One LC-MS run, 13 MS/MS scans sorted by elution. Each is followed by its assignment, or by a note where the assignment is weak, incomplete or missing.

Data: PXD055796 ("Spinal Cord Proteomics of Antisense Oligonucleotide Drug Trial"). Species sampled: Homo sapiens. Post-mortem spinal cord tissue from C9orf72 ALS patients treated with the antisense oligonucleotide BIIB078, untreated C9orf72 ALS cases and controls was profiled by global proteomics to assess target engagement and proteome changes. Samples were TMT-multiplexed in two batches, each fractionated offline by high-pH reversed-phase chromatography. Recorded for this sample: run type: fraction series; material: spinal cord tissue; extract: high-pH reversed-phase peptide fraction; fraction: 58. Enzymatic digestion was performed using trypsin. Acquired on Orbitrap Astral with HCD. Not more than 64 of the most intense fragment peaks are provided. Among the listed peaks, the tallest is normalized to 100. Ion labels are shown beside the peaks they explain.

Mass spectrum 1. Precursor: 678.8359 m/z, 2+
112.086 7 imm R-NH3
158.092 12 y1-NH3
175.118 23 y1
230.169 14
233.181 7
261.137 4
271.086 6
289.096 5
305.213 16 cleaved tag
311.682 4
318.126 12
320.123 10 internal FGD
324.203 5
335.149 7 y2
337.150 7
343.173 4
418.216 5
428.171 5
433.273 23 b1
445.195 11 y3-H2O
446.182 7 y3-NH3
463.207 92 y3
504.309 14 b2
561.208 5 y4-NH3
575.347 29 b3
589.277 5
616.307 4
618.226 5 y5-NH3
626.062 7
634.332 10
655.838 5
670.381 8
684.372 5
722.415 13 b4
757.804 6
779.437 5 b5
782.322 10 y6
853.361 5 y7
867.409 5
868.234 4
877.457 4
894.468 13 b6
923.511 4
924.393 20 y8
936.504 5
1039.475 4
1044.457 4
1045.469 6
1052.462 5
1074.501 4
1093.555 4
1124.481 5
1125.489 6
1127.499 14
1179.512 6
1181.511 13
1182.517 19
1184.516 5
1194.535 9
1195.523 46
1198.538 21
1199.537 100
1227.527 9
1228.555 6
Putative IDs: {"[TMTpro]-QAAFGDQC[Carbamidomethyl]R": 0.99}
Theoretical neutral mass: 1355.6577 Da | Precursor error: -0.3 ppm | Order taken from the database: none

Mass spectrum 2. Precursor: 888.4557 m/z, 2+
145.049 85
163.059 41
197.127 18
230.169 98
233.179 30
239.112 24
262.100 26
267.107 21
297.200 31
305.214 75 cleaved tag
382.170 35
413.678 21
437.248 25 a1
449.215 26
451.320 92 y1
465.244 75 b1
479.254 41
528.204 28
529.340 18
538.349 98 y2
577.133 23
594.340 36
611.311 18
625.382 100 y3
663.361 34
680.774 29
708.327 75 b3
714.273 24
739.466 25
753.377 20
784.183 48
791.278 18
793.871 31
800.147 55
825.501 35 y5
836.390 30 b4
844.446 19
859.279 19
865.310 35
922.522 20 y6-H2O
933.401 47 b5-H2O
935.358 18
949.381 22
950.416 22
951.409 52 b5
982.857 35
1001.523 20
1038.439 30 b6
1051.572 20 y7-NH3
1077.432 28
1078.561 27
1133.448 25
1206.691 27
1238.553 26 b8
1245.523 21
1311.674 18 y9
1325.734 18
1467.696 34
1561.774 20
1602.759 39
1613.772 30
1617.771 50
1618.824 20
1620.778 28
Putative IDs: {"[TMTpro]-C[Carbamidomethyl]ENQDSISSK[TMTpro]": 0.99}
Theoretical neutral mass: 1774.9017 Da | Precursor error: -2.7 ppm | Order taken from the database: E2-N3

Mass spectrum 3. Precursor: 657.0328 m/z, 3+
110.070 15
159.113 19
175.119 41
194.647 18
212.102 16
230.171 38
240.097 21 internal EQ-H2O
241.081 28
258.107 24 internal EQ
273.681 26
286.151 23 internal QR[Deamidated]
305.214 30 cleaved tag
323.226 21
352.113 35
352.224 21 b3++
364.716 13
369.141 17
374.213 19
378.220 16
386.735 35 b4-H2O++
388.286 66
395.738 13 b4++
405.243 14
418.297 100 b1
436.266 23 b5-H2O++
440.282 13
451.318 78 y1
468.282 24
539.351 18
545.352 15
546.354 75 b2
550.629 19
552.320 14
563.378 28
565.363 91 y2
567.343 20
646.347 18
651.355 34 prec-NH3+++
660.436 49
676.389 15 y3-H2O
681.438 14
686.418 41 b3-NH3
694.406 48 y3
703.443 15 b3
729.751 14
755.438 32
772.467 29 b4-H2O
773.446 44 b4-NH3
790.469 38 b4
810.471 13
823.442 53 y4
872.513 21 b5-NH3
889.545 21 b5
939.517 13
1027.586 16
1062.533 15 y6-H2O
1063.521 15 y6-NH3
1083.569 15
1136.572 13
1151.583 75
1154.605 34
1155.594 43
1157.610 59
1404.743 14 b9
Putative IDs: {"[TMTpro]-LQR[Deamidated]SVEQEENK[TMTpro]": 0.90}
Theoretical neutral mass: 1968.0773 Da | Precursor error: -0.4 ppm | Order taken from the database: E6-Q7

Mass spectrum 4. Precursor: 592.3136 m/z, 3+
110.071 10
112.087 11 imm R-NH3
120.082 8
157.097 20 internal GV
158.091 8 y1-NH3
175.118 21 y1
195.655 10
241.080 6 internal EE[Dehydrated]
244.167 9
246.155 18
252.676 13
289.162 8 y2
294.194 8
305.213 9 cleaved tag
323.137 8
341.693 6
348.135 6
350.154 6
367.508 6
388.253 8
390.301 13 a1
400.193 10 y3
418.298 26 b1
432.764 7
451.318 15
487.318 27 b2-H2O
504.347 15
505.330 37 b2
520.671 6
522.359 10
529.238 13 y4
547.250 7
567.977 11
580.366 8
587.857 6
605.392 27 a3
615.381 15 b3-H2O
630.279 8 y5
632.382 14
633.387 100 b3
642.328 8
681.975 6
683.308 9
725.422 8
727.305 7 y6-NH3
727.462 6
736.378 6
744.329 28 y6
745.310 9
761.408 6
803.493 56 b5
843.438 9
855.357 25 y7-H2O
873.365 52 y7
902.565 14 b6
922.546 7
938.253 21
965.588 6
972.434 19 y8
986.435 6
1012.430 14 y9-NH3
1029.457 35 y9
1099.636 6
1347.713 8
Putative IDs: {"[TMTpro]-LSQIGVENTEE[Dehydrated]NR": 0.40, "[TMTpro]-LSQIGVENT[Dehydrated]EENR": 0.35, "[TMTpro]-LSQIGVENTE[Dehydrated]ENR": 0.10}

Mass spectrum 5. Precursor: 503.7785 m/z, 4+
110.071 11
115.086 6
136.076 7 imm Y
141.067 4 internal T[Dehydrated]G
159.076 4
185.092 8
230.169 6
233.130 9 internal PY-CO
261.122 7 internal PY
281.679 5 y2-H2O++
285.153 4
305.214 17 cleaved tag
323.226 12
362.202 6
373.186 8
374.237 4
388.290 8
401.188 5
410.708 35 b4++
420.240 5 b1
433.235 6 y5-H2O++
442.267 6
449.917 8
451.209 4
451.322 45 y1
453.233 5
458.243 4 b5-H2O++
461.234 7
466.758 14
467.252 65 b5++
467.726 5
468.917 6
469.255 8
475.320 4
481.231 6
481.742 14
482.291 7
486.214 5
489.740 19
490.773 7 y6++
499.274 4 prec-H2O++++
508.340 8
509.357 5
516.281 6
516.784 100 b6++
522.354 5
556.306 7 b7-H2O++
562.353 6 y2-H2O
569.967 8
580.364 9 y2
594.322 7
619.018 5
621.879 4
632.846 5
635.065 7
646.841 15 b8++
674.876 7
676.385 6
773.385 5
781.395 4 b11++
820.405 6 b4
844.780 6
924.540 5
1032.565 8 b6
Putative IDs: {"[TMTpro]-DREDLVPYT[Dehydrated]GEK[TMTpro]": 0.75, "[TMTpro]-DREDLVPYTGE[Dehydrated]K[TMTpro]": 0.10}

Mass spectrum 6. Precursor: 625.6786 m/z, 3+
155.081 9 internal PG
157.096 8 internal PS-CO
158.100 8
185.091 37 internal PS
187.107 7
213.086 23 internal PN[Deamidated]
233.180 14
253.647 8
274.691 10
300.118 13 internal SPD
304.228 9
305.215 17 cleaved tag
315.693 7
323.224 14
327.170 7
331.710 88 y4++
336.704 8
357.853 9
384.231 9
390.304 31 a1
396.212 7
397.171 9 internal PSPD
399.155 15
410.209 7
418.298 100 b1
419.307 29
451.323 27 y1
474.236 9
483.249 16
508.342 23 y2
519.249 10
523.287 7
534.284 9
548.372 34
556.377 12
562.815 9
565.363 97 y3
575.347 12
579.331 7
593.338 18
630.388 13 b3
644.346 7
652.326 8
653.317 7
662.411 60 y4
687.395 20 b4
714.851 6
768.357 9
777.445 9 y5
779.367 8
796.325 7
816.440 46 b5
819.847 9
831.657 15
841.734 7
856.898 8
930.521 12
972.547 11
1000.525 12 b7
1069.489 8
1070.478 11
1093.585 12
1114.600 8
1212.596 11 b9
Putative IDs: {"[TMTpro]-LPN[Deamidated]GEPSPDPGGK[TMTpro] selected as M+1": 0.90}
Theoretical neutral mass: 1873.0078 Da | Order taken from the database: P2-N3, P6-S7

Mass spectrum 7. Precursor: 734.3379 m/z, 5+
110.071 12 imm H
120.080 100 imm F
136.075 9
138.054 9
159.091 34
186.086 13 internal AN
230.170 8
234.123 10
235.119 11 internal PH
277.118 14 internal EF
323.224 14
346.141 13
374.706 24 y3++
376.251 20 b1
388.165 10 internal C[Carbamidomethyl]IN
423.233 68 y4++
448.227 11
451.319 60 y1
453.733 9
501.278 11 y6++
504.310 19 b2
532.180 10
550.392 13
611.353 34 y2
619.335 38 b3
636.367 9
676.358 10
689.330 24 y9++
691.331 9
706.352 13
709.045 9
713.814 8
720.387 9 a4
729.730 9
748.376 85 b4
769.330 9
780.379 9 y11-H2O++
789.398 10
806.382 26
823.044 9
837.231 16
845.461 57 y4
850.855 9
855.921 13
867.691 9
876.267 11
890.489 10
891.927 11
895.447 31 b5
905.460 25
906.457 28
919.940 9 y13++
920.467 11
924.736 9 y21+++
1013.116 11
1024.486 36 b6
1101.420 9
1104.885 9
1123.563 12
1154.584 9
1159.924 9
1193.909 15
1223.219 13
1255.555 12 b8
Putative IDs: {"[TMTpro]-AQDEFEC[Carbamidomethyl]ANGEC[Carbamidomethyl]INFSLTC[Carbamidomethyl]DGVPHC[Carbamidomethyl]K[TMTpro] selected as M+1": 0.98}
Theoretical neutral mass: 3665.6504 Da | Order taken from the database: C7-A8, N9-I13, N14-L17, T18-D20, G21-V22

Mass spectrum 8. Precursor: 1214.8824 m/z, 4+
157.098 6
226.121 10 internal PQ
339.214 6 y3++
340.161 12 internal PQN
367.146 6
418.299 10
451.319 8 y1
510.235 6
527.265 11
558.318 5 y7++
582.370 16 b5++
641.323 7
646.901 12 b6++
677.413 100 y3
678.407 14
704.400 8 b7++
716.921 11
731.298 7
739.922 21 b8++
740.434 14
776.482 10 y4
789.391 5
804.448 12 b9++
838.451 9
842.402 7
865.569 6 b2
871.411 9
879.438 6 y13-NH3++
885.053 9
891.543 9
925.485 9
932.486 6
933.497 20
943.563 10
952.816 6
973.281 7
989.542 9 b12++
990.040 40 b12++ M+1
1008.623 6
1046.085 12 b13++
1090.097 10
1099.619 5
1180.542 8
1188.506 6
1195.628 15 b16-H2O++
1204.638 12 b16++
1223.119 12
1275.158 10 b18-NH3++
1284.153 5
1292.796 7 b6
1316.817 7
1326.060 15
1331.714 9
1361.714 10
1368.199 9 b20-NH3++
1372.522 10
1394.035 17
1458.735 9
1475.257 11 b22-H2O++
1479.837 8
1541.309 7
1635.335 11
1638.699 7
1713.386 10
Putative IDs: {"[TMTpro]-K[TMTpro]QQGLEDAEQELLSDDASSVSQIQSQTQSPQNVPEK[TMTpro] selected as M+2": 0.75}

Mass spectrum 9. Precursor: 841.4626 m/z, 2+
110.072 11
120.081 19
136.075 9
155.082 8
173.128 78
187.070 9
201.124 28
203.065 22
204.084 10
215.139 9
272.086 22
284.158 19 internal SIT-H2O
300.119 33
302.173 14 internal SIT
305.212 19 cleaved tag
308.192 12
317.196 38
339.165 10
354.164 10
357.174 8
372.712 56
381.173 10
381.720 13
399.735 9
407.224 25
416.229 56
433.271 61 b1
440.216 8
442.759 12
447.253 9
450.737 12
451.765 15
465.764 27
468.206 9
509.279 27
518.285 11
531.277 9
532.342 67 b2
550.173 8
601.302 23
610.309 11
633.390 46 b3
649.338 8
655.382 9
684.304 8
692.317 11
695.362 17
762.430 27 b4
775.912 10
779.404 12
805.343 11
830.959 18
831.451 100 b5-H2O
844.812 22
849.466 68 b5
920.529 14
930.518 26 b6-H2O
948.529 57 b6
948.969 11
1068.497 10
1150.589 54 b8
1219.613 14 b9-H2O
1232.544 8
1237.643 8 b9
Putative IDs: {"[TMTpro]-QVTESVSDSITVL": 0.99}
Theoretical neutral mass: 1680.9106 Da | Precursor error: +0.0 ppm | Order taken from the database: S7-D8, I10-L13

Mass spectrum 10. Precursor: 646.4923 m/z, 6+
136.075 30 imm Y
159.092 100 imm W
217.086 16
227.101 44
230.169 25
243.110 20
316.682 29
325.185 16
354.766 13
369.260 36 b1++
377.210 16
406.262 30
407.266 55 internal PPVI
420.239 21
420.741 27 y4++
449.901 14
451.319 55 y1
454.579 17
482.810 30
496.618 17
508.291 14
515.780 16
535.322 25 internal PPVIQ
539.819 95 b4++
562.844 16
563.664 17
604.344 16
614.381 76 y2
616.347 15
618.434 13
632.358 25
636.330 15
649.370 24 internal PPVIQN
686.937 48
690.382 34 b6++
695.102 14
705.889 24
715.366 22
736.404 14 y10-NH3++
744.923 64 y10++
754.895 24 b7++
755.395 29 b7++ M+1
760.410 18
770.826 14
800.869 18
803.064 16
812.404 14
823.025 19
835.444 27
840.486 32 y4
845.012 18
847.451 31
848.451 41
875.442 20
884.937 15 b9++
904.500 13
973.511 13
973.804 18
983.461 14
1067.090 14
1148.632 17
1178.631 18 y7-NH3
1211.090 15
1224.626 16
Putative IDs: {"[TMTpro]-K[TMTpro]PEDWDEEMDGEWEPPVIQNPEYK[TMTpro] selected as M+1": 0.90}
Theoretical neutral mass: 3871.9073 Da | Order taken from the database: P2-D4, W5-D6, E8-M9, D10-E14, P15-N20, P21-E22

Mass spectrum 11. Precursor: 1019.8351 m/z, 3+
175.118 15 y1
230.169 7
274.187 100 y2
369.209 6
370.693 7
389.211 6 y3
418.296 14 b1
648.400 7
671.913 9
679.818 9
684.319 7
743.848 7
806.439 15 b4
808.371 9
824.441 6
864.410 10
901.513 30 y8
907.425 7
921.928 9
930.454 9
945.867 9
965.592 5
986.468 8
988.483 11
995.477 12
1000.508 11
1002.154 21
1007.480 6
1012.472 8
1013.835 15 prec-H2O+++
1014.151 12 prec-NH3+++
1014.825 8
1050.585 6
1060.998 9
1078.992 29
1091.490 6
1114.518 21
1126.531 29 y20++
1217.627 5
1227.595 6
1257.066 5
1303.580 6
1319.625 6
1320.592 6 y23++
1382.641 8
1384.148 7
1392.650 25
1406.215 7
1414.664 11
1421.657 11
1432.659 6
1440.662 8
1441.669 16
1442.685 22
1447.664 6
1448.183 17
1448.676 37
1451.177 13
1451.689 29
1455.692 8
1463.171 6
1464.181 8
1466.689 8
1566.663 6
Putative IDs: {"[TMTpro]-LQMEAGLC[Carbamidomethyl]EEQLNQADALLQSDVR + a sodium ion in place of a proton (+21.982 Da) (site open)": 0.40}

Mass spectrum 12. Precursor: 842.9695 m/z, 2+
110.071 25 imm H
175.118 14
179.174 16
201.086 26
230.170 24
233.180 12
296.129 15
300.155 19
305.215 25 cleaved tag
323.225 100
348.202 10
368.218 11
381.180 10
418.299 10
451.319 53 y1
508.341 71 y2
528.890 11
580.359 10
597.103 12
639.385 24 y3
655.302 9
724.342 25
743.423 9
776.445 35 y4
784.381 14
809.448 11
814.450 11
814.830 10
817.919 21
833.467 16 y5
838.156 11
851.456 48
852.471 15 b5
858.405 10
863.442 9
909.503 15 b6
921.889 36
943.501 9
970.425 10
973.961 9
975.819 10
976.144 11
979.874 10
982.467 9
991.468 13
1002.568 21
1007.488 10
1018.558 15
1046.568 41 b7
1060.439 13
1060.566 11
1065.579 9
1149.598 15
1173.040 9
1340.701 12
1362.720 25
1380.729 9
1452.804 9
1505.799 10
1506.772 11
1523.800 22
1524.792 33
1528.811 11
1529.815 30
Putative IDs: {"[TMTpro]-AEVFTGHMGK[TMTpro]": 0.99}
Theoretical neutral mass: 1683.9264 Da | Precursor error: -1.1 ppm | Order taken from the database: A1-T5

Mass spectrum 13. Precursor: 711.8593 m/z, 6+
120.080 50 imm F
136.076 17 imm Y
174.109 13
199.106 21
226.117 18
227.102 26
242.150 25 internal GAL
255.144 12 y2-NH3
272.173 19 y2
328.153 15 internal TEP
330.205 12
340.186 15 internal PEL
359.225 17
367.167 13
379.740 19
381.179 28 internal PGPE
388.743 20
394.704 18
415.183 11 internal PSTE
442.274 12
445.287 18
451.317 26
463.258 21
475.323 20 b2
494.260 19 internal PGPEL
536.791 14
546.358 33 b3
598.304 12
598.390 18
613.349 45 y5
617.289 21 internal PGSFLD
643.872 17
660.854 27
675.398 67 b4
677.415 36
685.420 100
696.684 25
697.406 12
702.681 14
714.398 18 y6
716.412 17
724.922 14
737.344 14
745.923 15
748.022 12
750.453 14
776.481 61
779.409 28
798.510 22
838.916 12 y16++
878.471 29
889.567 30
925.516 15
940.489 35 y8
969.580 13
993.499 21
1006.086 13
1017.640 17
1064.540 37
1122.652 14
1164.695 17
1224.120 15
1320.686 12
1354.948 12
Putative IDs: {"[TMTpro]-GLAEPGSFLDYPSTEPQPGPELPPGDGALEPETPMLPR selected as M+3": 0.60}